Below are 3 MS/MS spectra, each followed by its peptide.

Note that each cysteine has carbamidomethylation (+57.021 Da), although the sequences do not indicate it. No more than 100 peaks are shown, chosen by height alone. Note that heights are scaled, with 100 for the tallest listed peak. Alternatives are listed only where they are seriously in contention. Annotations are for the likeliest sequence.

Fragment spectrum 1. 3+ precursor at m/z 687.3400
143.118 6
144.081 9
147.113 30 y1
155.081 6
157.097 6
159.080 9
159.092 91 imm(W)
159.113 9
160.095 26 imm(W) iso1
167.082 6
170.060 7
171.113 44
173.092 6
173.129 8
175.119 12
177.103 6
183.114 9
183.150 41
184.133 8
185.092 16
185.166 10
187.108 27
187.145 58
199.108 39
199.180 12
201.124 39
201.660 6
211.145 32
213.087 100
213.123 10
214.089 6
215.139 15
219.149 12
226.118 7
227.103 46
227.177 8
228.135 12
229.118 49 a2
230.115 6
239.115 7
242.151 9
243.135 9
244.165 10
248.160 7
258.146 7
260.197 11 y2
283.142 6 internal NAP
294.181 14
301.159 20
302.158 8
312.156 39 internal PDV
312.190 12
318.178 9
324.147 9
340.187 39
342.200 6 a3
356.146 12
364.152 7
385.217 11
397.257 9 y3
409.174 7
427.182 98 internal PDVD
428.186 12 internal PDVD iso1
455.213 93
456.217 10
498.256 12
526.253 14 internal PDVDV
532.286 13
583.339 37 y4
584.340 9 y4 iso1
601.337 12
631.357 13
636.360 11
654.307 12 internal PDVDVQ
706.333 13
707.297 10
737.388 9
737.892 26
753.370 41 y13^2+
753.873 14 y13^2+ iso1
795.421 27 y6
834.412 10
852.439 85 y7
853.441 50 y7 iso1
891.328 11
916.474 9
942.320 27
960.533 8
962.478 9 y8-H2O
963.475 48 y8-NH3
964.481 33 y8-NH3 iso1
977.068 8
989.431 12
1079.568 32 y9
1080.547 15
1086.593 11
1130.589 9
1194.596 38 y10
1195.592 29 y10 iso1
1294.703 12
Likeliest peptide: (ac)-VDINAPDVDVQGPDWHLK
Estimated confidence: 99%
Species: Homo sapiens; Stretches of unproven order: V1-A5, P6-V8, V10-Q11, P13-D14

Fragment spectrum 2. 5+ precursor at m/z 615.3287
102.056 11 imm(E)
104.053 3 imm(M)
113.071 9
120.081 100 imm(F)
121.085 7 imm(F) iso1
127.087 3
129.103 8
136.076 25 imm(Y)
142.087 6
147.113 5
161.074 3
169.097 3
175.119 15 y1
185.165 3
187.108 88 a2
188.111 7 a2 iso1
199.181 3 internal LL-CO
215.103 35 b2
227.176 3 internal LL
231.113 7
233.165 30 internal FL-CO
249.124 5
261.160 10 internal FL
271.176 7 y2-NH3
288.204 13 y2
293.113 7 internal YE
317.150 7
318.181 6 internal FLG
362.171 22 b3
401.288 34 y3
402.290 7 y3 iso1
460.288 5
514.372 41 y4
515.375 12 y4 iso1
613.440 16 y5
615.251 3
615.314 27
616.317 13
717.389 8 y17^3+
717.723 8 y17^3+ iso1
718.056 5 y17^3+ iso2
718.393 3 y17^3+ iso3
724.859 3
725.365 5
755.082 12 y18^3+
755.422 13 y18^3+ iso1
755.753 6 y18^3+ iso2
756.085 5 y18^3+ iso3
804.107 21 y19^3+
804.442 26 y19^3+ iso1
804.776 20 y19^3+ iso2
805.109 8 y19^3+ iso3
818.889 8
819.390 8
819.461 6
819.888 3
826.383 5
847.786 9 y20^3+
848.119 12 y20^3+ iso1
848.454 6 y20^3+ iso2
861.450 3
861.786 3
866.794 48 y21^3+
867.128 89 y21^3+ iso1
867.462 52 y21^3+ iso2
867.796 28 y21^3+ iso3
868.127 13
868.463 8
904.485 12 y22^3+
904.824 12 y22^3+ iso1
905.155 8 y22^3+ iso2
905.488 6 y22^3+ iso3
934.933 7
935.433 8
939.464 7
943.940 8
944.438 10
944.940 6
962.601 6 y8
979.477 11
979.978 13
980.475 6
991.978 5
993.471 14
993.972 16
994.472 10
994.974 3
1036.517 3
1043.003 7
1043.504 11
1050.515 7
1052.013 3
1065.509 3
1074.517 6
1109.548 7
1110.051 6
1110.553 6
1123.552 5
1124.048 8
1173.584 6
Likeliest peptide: DVFLGMFLYEYARRHPDYSVVLLLR
Estimated confidence: 99%
Species: Homo sapiens; Stretches of unproven order: D1-V2, Y9-D17, Y18-V20

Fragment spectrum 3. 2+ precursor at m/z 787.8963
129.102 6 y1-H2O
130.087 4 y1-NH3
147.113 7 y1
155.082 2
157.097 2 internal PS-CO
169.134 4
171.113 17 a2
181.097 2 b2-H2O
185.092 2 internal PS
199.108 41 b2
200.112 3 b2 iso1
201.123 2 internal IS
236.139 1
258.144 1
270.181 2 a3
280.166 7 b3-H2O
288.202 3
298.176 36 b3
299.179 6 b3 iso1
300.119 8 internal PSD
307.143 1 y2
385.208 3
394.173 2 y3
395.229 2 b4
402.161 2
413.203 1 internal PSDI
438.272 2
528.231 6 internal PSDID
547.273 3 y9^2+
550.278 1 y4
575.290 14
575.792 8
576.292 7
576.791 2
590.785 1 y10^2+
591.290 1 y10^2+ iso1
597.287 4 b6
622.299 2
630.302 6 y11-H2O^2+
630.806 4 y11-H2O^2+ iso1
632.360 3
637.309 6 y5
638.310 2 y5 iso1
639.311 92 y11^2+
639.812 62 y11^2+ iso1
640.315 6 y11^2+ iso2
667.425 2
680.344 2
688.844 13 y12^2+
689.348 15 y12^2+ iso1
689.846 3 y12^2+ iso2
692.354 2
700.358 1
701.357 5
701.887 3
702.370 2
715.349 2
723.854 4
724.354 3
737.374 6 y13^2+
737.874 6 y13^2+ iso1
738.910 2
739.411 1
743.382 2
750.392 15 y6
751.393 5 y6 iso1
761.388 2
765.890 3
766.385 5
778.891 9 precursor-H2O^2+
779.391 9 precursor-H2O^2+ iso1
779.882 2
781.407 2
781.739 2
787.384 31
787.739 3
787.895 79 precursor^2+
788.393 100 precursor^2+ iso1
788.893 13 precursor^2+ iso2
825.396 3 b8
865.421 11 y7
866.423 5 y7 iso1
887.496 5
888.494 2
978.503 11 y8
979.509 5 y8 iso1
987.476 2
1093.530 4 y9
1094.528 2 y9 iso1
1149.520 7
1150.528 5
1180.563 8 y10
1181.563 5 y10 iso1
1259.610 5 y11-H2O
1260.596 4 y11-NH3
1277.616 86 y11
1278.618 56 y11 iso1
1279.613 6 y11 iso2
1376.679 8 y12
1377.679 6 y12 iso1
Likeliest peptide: TPVPSDIDISRSCK
Estimated confidence: 99%
Species: Homo sapiens; Stretches of unproven order: none

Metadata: The sample was obtained from Homo sapiens. Protein cleavage by trypsin. Fragmentation was done with HCD.